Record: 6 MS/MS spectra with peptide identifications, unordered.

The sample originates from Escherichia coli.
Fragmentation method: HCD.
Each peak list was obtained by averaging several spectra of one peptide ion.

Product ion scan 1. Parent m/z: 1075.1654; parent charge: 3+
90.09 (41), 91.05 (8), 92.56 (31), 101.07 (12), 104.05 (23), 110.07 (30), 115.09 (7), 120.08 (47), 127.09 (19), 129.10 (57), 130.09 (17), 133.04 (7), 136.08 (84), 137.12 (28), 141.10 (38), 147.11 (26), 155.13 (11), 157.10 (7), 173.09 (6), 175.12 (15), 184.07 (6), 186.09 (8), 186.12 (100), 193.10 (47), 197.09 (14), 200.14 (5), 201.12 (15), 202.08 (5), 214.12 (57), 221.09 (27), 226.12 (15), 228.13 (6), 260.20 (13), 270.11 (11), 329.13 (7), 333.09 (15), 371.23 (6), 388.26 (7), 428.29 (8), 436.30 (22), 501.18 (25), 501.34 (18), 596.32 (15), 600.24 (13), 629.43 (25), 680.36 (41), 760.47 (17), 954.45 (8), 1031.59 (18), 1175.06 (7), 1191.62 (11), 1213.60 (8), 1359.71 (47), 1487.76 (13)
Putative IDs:
  NVGSFDNNDENVGSGMVGAPAC(+57.02)GDVMKLQIK, strong
PTMs: carbamidomethylation on C22 | Bond coverage: 11 of 30 | Protein match: Iron-sulfur cluster assembly scaffold protein IscU (iscU, P0ACD4) | Stretches of unproven order: N1-V2, G3-V17, G18-A19, P20-A21, G23-V25
Assignments: y1 +K (147.11); y2 +I (260.20); y3 +Q (388.26); y4 +L (501.34); y5 +K (629.43); y6 +M (760.47); y9 +GDV (1031.59); y10 +C(+57.02) (1191.62); y10 2+ (596.32); y12 +PA (1359.71); y12 2+ (680.36); y14 +GA (1487.76); b2 +NV (214.12); y1-H2O (129.10); y1-NH3 (130.09); y3-NH3 (371.23); b2-NH3 (197.09); a2 (186.12); internal VG (157.10); internal GSG-H2O (184.07); internal GSG (202.08); internal GAP (226.12); internal VGA (228.13); internal PAC(+57.02) (329.13); internal C(+57.02)GD (333.09); internal PAC(+57.02)GD (501.18); internal PAC(+57.02)GDV (600.24); Q immonium (101.07); M immonium (104.05); F immonium (120.08); C(cam) immonium (133.04)

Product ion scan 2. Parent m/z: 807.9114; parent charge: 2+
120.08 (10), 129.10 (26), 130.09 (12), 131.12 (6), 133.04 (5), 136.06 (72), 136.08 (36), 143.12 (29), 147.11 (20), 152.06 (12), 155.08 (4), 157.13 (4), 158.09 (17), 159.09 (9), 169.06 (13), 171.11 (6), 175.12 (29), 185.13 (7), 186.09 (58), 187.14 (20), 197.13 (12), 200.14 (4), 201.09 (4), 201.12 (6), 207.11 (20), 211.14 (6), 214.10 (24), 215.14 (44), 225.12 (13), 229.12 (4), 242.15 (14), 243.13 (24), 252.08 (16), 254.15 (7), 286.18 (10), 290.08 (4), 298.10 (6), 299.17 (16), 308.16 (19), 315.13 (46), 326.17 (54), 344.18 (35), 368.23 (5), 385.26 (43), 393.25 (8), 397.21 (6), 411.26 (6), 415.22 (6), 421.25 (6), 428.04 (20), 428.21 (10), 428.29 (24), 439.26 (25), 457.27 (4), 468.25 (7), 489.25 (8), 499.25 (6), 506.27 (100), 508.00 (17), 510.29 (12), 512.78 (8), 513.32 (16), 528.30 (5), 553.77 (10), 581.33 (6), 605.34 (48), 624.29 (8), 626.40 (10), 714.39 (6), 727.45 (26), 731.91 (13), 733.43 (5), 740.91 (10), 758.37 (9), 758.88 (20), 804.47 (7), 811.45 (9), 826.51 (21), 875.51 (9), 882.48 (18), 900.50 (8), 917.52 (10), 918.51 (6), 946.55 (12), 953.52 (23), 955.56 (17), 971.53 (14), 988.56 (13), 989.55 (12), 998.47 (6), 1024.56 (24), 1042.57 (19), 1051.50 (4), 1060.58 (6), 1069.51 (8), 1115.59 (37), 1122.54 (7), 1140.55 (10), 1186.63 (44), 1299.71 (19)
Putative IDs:
  N(+0.98)AELAC(+57.02)EVTLQPLR, very strong
PTMs: deamidation on N1 and carbamidomethylation on C6 | Bond coverage: 10 of 13 | Protein match: Uroporphyrinogen decarboxylase (hemE, P29680) | Stretches of unproven order: N1-E3, P12-L13
Assignments: y1 +R (175.12); y3 +PL (385.26); y4 +Q (513.32); y5 +L (626.40); y6 +T (727.45); y7 +V (826.51); y8 +E (955.56); y9 +C(+57.02) (1115.59); y10 +A (1186.63); y11 +L (1299.71); y1-NH3 (158.09); y3-NH3 (368.23); b2-H2O (169.06); b3-H2O (298.10); C(cam) immonium (133.04)

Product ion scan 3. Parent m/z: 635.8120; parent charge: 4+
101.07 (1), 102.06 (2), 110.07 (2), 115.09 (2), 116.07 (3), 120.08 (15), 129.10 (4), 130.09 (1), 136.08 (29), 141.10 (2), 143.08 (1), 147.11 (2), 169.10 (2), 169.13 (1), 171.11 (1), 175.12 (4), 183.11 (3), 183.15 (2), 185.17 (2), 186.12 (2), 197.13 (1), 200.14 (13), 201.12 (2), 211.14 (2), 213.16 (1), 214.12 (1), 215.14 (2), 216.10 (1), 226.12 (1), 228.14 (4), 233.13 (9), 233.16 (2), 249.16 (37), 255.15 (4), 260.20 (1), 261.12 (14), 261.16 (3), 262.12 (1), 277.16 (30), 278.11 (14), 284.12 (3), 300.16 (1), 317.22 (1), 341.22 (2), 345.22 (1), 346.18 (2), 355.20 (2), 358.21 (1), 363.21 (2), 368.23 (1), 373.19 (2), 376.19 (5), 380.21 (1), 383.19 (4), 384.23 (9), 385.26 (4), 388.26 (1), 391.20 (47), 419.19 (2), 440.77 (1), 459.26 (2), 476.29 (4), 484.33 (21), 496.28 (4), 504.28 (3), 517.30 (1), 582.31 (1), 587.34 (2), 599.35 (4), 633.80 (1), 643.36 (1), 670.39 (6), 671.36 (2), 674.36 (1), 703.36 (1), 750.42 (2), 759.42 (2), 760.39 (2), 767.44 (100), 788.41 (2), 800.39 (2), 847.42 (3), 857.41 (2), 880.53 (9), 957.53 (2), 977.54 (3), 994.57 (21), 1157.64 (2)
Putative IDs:
  NRELSAEGFN(+0.98)FIGTGVSGGEEGALK, strong
PTMs: deamidation on N10 | Bond coverage: 12 of 24 | Protein match: 6-phosphogluconate dehydrogenase, decarboxylating (gnd, P00350) | Stretches of unproven order: N1-R2, E3-A6, F9-F11, I12-V16, G19-E20, G22-A23
Assignments: y1 +K (147.11); y2 +L (260.20); y4 +GA (388.26); y5 +E (517.30); y7 +GE (703.36); y8 +G (760.39); y9 +S (847.42); b2 2+ +NR (136.08); b6 (671.36); b7 +E (800.39); b8 +G (857.41); b11 2+ +FN(+0.98)F (633.80); y1-H2O (129.10); y1-NH3 (130.09); b5-H2O (582.31); a6 (643.36); E immonium (102.06); F immonium (120.08)

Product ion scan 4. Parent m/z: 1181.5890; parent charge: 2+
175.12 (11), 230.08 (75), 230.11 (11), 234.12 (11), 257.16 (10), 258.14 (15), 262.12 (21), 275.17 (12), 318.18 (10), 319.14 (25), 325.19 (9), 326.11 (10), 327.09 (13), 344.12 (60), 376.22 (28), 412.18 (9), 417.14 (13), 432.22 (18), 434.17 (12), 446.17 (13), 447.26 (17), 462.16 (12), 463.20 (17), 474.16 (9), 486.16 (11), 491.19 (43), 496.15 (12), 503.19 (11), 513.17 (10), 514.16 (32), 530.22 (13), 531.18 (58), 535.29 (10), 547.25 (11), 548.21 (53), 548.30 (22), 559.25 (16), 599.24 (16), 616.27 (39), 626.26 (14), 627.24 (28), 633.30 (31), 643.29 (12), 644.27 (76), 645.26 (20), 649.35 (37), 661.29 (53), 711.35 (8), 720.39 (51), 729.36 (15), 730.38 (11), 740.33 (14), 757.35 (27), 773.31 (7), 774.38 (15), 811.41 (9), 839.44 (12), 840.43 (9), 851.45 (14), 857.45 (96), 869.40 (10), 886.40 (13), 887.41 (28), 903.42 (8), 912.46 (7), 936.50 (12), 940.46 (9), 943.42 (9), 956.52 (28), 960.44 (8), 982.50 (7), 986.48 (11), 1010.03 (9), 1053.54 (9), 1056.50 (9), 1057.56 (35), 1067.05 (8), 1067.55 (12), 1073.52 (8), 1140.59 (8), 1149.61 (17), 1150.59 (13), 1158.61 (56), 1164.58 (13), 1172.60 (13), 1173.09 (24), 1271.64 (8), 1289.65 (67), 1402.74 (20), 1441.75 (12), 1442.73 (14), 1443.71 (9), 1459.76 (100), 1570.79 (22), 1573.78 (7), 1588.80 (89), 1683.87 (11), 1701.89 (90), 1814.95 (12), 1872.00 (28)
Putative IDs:
  NDNFGIIEGLMTTVHATTATQK, very strong
PTMs: none | Bond coverage: 19 of 21 | Protein match: Glyceraldehyde-3-phosphate dehydrogenase A (gapA, P0A9B2) | Stretches of unproven order: N1-D2, Q21-K22
Assignments: y2 +QK (275.17); y3 +T (376.22); y4 +A (447.26); y5 +T (548.30); y6 +T (649.35); y7 +A (720.39); y8 +H (857.45); y9 +V (956.52); y10 +T (1057.56); y11 +T (1158.61); y12 +M (1289.65); y13 +L (1402.74); y14 +G (1459.76); y15 +E (1588.80); y16 +I (1701.89); y16 2+ (851.45); y18 +GI (1872.00); y18 2+ (936.50); y19 2+ +F (1010.03); y20 2+ +N (1067.05); b2 +ND (230.08); b3 +N (344.12); b4 +F (491.19); b5 +G (548.21); b6 +I (661.29); b7 +I (774.38); b8 +E (903.42); b9 +G (960.44); b10 +L (1073.52); y2-H2O (257.16); y2-NH3 (258.14); y8-H2O (839.44); y8-NH3 (840.43); y11-H2O (1140.59); y12-H2O (1271.64); y14-H2O (1441.75); y14-NH3 (1442.73); y15-H2O (1570.79); y16-H2O (1683.87); b3-H2O (326.11); b3-NH3 (327.09); b4-NH3 (474.16); b5-NH3 (531.18); b6-NH3 (644.27); b7-NH3 (757.35); b8-NH3 (886.40); b9-NH3 (943.42); b10-NH3 (1056.50); a4 (463.20); a6 (633.30); internal TQ (230.11); internal NF-CO (234.12); internal NF (262.12); internal FGI (318.18); internal NFG (319.14); internal NFGI (432.22); internal DNFG (434.17); b6-NH3 isotope (645.26); y20 2+ isotope (1067.55); y14-NH3 isotope (1443.71)

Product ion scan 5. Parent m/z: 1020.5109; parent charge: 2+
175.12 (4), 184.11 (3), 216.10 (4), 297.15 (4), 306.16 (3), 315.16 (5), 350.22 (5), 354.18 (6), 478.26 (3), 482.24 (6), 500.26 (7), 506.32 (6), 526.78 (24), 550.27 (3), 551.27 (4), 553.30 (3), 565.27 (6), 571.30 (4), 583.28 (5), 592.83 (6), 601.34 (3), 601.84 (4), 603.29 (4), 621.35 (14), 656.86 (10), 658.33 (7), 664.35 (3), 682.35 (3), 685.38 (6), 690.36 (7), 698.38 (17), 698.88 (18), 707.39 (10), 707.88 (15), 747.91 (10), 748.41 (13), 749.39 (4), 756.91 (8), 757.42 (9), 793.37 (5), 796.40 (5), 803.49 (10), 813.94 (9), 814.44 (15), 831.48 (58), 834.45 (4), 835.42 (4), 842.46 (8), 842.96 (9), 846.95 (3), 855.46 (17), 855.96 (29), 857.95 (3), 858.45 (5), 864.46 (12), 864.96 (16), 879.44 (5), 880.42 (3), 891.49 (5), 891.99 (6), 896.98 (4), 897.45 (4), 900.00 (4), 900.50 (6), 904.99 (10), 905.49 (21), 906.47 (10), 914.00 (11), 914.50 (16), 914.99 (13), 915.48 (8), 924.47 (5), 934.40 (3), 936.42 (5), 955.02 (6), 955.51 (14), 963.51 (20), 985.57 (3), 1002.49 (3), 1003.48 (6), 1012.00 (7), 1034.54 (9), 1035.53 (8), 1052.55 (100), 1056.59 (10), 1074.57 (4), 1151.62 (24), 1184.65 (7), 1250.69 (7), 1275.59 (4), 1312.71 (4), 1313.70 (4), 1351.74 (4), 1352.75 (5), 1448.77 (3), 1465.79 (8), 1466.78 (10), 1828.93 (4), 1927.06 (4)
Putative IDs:
  NPPQSLKELVESDQNWR, strong
PTMs: none | Bond coverage: 6 of 16 | Protein match: Thiamine-binding periplasmic protein (thiB, P31550) | Stretches of unproven order: P3-K7, E8-V10, E11-D13, Q14-W16
Assignments: y1 +R (175.12); y4 +QNW (603.29); y7 +ESD (934.40); y10 +ELV (1275.59); y15 (1828.93); y15 2+ (914.99); y16 2+ +P (963.51); y9-NH3 2+ (565.27); y14-NH3 2+ (857.95); y15-NH3 2+ (906.47); b7-NH3 (748.41); b16-H2O 2+ (924.47); a2 (184.11); p-NH3 2+ (1012.00); y14-NH3 2+ isotope (858.45); y15 2+ isotope (915.48)

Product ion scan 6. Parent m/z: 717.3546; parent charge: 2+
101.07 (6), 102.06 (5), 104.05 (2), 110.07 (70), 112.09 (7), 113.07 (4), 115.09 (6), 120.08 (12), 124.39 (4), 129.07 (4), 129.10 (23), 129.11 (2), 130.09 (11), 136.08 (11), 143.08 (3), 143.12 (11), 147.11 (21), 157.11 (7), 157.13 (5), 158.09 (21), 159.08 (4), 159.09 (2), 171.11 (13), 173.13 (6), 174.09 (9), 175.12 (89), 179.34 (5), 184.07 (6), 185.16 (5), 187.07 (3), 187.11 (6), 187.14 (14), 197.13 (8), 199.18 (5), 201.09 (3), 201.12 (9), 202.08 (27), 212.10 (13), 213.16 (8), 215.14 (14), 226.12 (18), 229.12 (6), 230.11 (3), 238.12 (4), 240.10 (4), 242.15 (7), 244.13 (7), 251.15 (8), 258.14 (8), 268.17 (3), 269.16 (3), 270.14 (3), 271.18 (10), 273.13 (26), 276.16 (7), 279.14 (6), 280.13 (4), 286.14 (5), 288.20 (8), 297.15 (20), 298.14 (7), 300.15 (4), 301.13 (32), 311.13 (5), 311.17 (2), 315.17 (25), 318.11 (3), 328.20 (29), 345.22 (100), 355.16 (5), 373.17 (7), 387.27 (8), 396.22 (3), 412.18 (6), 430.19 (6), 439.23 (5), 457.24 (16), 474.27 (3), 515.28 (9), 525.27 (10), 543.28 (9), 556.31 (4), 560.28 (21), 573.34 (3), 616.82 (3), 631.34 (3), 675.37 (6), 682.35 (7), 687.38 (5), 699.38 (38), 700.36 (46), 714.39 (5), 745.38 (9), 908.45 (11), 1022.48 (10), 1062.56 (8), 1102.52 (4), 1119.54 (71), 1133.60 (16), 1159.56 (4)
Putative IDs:
  NSLPNYNEDVLR, very strong
PTMs: none | Bond coverage: 9 of 11 | Protein match: Asparagine--tRNA ligase (asnS, P0A8M0) | Stretches of unproven order: N1-S2, E8-D9
Assignments: y1 +R (175.12); y2 +L (288.20); y3 +V (387.27); y5 +ED (631.34); y6 +N (745.38); y7 +Y (908.45); y8 +N (1022.48); y9 +P (1119.54); y9 2+ (560.28); y10 2+ +L (616.82); b2 +NS (202.08); b3 +L (315.17); y1-H2O (157.11); y1-NH3 (158.09); y2-NH3 (271.18); y9-NH3 (1102.52); b2-H2O (184.07); b3-H2O (297.15); b3-NH3 (298.14); a2 (174.09); E immonium (102.06); R-NH3 immonium (112.09); R immonium (129.11); Y immonium (136.08)